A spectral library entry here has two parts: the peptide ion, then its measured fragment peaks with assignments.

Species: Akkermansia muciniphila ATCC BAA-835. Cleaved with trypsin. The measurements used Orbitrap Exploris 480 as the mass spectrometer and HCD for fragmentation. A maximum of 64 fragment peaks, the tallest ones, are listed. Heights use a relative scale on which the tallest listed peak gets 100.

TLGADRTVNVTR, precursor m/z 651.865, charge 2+
- 101.071:3
- 110.071:6
- 112.087:4 "imm R-NH3"
- 129.102:8
- 147.113:3
- 158.092:5 "y1-NH3"
- 162.971:3
- 175.119:47 "y1"
- 187.144:50 "a2"
- 215.139:15 "b2"
- 259.140:12 "y2-NH3"
- 272.160:8 "b3"
- 276.168:5 "y2"
- 375.238:4 "y3"
- 380.231:4
- 414.739:3 "y7-NH3 2+"
- 423.251:70 "y7 2+"
- 464.744:3 "b9 2+"
- 472.253:6 "y4-NH3"
- 489.280:7 "y4"
- 526.337:8
- 536.283:6 "y10-NH3 2+"
- 544.794:8 "y10 2+"
- 588.347:8 "y5"
- 592.822:5 "y11-NH3 2+"
- 601.332:6 "y11 2+"
- 610.819:3
- 612.332:7
- 614.329:6 "b6"
- 619.836:8
- 629.336:6
- 629.846:100
- 633.810:3
- 634.346:12
- 642.315:5
- 642.854:33 "precursor-H2O 2+"
- 643.349:41 "precursor-NH3 2+"
- 689.393:16 "y6"
- 714.360:3
- 749.426:3
- 777.406:12
- 778.418:4
- 814.446:6 "b8"
- 828.475:6 "y7-NH3"
- 901.474:4
- 928.480:13 "b9"
- 929.501:3
- 943.496:11 "y8-NH3"
- 965.483:3
- 999.558:9 "a10"
- 1000.576:3
- 1014.538:6 "y9-NH3"
- 1027.552:15 "b10"
- 1029.533:3
- 1054.539:3
- 1071.555:52 "y10-NH3"
- 1084.576:10
- 1085.594:3
- 1100.604:7 "a11"
- 1101.594:3
- 1110.584:5 "b11-H2O"
- 1128.599:22 "b11"
- 1146.618:7
- 1147.601:3
Confidence: probable, 90%

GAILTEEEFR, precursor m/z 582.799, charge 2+
- 101.071:7 "a2"
- 102.608:2
- 120.081:2 "imm F"
- 129.066:4 "b2"
- 129.102:6
- 136.076:3
- 147.113:2
- 173.129:14
- 175.119:7 "y1"
- 183.150:2
- 185.130:2 "internal AI"
- 187.145:2 "internal LT-CO"
- 197.129:5 "internal LT-H2O"
- 199.180:8 "internal IL-CO"
- 201.123:7
- 214.156:3 "a3"
- 215.140:3 "internal LT"
- 227.176:4 "internal IL"
- 231.097:2 "internal TE"
- 242.150:34 "b3"
- 269.133:2
- 305.161:3 "y2-NH3"
- 315.166:2
- 322.188:11 "y2"
- 325.188:3
- 327.239:3 "a4"
- 341.219:10
- 343.199:3
- 355.235:3 "b4"
- 425.266:5
- 451.231:5 "y3"
- 453.224:4 "y7-H2O 2+"
- 455.263:3
- 456.278:3 "b5"
- 460.249:2
- 465.261:2
- 478.778:2
- 509.312:2
- 509.765:5 "y8-H2O 2+"
- 526.299:4
- 573.794:3 "precursor-H2O 2+"
- 580.272:16 "y4"
- 595.359:4
- 607.366:2
- 639.384:7
- 645.364:2
- 691.305:3 "y5-H2O"
- 708.436:3
- 709.314:31 "y5"
- 752.471:2
- 766.342:3
- 777.456:2
- 778.452:3
- 792.348:4 "y6-H2O"
- 810.364:100 "y6"
- 820.353:2
- 845.447:2
- 849.520:12
- 878.509:2
- 905.439:11 "y7-H2O"
- 923.448:65 "y7"
- 956.536:2
- 963.548:2
- 1036.531:6 "y8"
Confidence: secure, 99%

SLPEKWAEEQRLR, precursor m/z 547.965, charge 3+
- 110.071:4
- 115.087:3
- 120.081:4
- 129.102:15
- 136.076:12
- 143.081:3
- 147.113:3
- 155.081:5
- 157.061:3
- 159.091:2 "imm W"
- 169.097:5
- 173.128:48 "a2"
- 175.071:2
- 175.119:7 "y1"
- 199.108:6
- 201.123:9 "b2"
- 207.112:3
- 227.103:6
- 235.108:8
- 240.135:2
- 244.166:4
- 254.150:2
- 286.685:5 "y4 2+"
- 302.136:4
- 351.206:3 "y5 2+"
- 355.199:3 "internal PEK"
- 373.212:3
- 399.236:12
- 400.212:2
- 401.208:4
- 447.762:63
- 451.249:5 "y7 2+"
- 460.917:5
- 469.249:3
- 475.586:2
- 481.256:73 "y11 3+"
- 518.956:2
- 530.249:2
- 538.777:2
- 544.285:16 "y8 2+"
- 559.334:2
- 559.834:4
- 564.299:24
- 608.333:28 "y9 2+"
- 629.371:2
- 637.877:5
- 638.380:6
- 642.344:7
- 655.862:3
- 656.362:5
- 664.349:2
- 672.856:20 "y10 2+"
- 690.871:15
- 700.411:4
- 712.870:6 "y11-NH3 2+"
- 719.414:3
- 719.910:6
- 721.381:100 "y11 2+"
- 797.464:14
- 853.446:4
- 870.406:3
- 873.532:2
- 884.456:3 "y7-NH3"
- 894.514:7
Confidence: secure, 99%

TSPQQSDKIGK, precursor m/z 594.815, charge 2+
- 115.086:3
- 116.071:2
- 129.102:55 "y1-H2O"
- 147.113:3 "y1"
- 161.092:9 "a2"
- 175.119:11
- 189.087:6 "b2"
- 198.124:4 "internal PQ-CO"
- 204.134:9 "y2"
- 209.093:3
- 226.119:24 "internal PQ"
- 242.078:2
- 244.130:11 "internal DK"
- 317.219:3 "y3"
- 338.183:2
- 354.176:4 "internal PQQ"
- 386.149:2
- 395.204:10
- 404.161:5
- 443.243:4 "y8-H2O 2+"
- 443.737:5 "y8-NH3 2+"
- 445.314:4 "y4"
- 452.249:4 "y8 2+"
- 480.203:2
- 482.236:15
- 483.252:13
- 487.143:6
- 488.141:2
- 491.769:8 "y9-H2O 2+"
- 500.775:100 "y9 2+"
- 505.150:5
- 515.223:3
- 531.210:3
- 544.292:8 "y10 2+"
- 556.237:3 "internal PQQSD"
- 560.339:2 "y5"
- 563.801:4
- 565.721:3
- 566.223:3
- 577.206:2
- 580.221:3
- 585.227:5
- 585.717:8
- 647.373:9 "y6"
- 665.295:2
- 666.289:3
- 683.311:43
- 752.331:4
- 757.421:3 "y7-H2O"
- 758.406:6 "y7-NH3"
- 775.430:16 "y7"
- 779.407:2
- 784.309:2
- 786.321:8
- 797.415:4
- 818.292:15
- 872.447:3
- 886.463:4 "y8-NH3"
- 903.490:6 "y8"
- 931.535:2
- 944.336:6
- 1000.542:16 "y9"
- 1002.328:2
- 1059.363:14
Confidence: secure, 99%

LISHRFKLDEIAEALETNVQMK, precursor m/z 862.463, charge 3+
- 110.071:27 "imm H"
- 120.081:28 "imm F"
- 129.102:63 "y1-H2O"
- 136.076:20
- 147.113:21 "y1"
- 199.180:81 "a2"
- 227.175:27 "b2"
- 278.153:25 "y2"
- 312.154:17
- 389.187:21 "y3-NH3"
- 406.211:30 "y3"
- 425.243:15
- 505.280:16 "y4"
- 507.264:21
- 555.826:35 "b9 2+"
- 563.799:21
- 599.330:17
- 606.350:15
- 607.375:19
- 611.336:16 "b10-H2O 2+"
- 619.326:27 "y5"
- 620.345:85 "b10 2+"
- 655.863:37
- 662.890:55
- 676.888:100 "b11 2+"
- 698.406:18
- 699.370:15
- 712.409:65 "b12 2+"
- 720.373:77 "y6"
- 720.888:16
- 754.429:19 "b6"
- 755.909:15
- 756.410:22
- 776.929:67 "b13 2+"
- 812.448:95 "b14 2+"
- 831.408:15 "y7-H2O"
- 849.414:94 "y7"
- 854.986:16
- 856.463:17 "precursor-H2O 3+"
- 856.782:16 "precursor-NH3 3+"
- 868.993:40 "b15 2+"
- 884.478:15
- 933.510:21 "b16 2+"
- 934.008:28 "b16 2+ iso1"
- 938.032:17
- 938.282:25
- 938.525:23
- 960.532:24
- 962.497:93 "y8"
- 986.535:16
- 1013.524:20
- 1033.535:82 "y9"
- 1041.065:21 "b18 2+"
- 1041.554:26
- 1074.571:27
- 1090.588:16 "b19 2+"
- 1110.637:19 "b9"
- 1126.599:32
- 1127.584:17 "y19-H2O 2+"
- 1162.578:75 "y10"
- 1180.114:19 "y20 2+"
- 1202.653:18
- 1233.613:75 "y11"
- 1239.670:19
Confidence: secure, 99%